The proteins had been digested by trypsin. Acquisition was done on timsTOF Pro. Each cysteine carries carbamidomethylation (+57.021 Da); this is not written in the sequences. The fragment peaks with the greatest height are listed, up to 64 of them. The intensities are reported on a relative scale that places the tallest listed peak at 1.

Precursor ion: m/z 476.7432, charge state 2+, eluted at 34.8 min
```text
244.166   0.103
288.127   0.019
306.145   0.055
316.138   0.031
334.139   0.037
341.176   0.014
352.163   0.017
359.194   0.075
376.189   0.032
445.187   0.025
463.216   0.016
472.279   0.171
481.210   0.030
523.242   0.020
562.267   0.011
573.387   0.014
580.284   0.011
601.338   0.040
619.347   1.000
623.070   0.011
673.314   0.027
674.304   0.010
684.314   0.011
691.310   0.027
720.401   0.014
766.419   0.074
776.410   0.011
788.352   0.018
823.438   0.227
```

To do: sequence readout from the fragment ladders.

In neutral form, the 2+ precursor at m/z 476.7432 has a mass of 951.472 Da.

Series: y; read from: C-terminus; start: water plus a proton (19.018):
y2 244.166: +225.148 = tentatively K + P, order unknown
y3 359.194: +115.028 = D
y4 472.279: +113.085 = L/I
y5 619.347: +147.068 = F
y6 766.419: +147.072 = F
y7 823.438: +57.019 = G
Taking the last y ion from MH+ leaves 129.04 = maybe E

From a start of one proton (1.007), the b ions read from the N-terminal end:
b(n) 334.139: +333.132 = tentatively F + W, or M(+15.99) + W, order unknown
b(n) 481.210: +147.071 = F

So far the sequence reads [129.04]GFFLD[225.148], with masses in place of the unread parts. Read L as L or I.

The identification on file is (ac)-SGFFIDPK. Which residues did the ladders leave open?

- (ac)-S: calculated 129.043, observed 129.04
- PK: calculated 225.148, observed 225.148
The whole peptide comes to 951.470 Da, against 951.472 measured.

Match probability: 99%
Peak assignments: y2 at 244.166, a3 at 306.145, b3 at 334.139, y3 at 359.194, int. FID at 376.189, y4 at 472.279, b4 at 481.210, y5-H2O at 601.338, y5 at 619.347, b6-H2O at 691.310, y6 at 766.419, y7 at 823.438